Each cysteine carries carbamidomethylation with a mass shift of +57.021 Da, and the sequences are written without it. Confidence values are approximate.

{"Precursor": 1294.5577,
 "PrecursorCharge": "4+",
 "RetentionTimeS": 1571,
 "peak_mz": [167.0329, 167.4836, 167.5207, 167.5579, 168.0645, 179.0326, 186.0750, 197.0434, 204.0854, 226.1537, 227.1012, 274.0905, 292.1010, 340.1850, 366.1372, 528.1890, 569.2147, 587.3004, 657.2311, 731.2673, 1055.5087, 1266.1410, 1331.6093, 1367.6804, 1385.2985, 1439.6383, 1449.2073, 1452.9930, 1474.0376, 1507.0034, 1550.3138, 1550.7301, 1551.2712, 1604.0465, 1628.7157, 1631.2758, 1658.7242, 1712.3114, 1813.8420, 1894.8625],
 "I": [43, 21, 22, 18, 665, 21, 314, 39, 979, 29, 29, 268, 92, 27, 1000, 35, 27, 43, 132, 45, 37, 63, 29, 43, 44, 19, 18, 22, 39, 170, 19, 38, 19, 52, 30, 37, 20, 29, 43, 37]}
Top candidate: not identified
Observed mass: 5174.202 Da

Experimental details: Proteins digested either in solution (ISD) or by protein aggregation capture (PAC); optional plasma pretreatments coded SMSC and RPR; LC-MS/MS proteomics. Protease used: trypsin. The data were collected using HCD fragmentation.